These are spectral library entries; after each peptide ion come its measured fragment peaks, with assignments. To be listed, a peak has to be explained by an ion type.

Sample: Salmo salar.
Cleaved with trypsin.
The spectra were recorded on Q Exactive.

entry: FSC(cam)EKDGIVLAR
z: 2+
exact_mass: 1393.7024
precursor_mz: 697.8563
mz: [175.119, 207.112, 262.085, 290.080, 359.238, 377.127, 395.138, 436.271, 458.308, 524.182, 580.808, 624.323, 628.412, 743.439, 767.298, 871.533, 982.573, 1000.577, 1160.607]
rel_int: [348, 188, 129, 184, 180, 299, 43, 101, 282, 36, 376, 370, 946, 999, 60, 588, 32, 370, 206]
ion: ["y1", "a2", "internal C(cam)E-CO", "internal C(cam)E", "y3", "b3-H2O", "b3", "y8²⁺", "y4", "b4", "y10²⁺", "y11²⁺", "y6", "y7", "b6", "y8", "y9-H2O", "y9", "y10"]
Confidence: 99%

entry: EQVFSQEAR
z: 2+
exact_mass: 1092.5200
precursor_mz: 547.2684
mz: [175.119, 201.087, 240.098, 246.156, 258.109, 339.167, 375.199, 486.233, 503.260, 590.290, 737.357, 836.425]
rel_int: [300, 197, 616, 313, 276, 164, 106, 30, 171, 742, 999, 525]
ion: ["y1", "internal EA", "b2-H2O", "y2", "b2", "b3-H2O", "y3", "b4-H2O", "y4", "y5", "y6", "y7"]
Confidence: 99%

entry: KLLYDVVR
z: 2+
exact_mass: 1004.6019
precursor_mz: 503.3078
mz: [175.119, 224.175, 274.187, 279.098, 337.257, 373.255, 392.180, 488.283, 491.246, 634.318, 651.345, 764.429, 877.514]
rel_int: [374, 97, 48, 29, 29, 351, 88, 159, 52, 18, 360, 999, 598]
ion: ["y1", "b2-H2O", "y2", "internal YD", "b3-H2O", "y3", "internal LYD", "y4", "internal LYDV", "y5-NH3", "y5", "y6", "y7"]
Confidence: 99%